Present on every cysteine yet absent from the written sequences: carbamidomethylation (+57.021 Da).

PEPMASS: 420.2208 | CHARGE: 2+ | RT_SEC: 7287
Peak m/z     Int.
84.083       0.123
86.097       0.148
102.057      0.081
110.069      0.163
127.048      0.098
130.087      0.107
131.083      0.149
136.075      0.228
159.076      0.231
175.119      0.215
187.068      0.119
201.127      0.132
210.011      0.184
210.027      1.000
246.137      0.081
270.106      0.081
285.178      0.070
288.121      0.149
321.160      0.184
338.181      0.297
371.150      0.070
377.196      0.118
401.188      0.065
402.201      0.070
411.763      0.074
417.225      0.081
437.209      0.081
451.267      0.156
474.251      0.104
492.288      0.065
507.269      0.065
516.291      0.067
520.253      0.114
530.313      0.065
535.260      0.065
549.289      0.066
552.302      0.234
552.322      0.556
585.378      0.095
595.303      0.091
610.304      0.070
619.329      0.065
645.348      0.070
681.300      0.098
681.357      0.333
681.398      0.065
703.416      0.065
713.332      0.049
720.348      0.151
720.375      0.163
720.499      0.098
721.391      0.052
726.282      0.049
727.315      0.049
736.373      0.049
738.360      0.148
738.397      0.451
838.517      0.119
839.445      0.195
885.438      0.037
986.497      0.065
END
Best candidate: TGETLYR, probability 99%
Mods: none; Formula: C36H58N10O13; Monoisotopic mass: 838.4185 Da; Precursor error: +10.2 ppm; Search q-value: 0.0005; Source protein: 1,4-alpha-glucan branching enzyme (XELAEV_18011569mg, A0A974DL46); Protein's organism: Xenopus laevis
Peak identities: 175.119 y1+, 338.181 y2+, 451.267 y3+, 552.322 y4+, 681.357 y5+, 738.360 y6+, 159.076 b2+, 288.121 b3+, 321.160 y2-NH3+, 720.375 y6-H2O+, 270.106 b3-H2O+, 371.150 b4-H2O+, 131.083 a2+, 86.097 immonium L/I, 102.057 immonium E, 136.075 immonium Y, 721.391 y6-H2O+ iso1

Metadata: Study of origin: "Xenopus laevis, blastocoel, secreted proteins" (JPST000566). organism=Xenopus laevis. Cleaved with trypsin.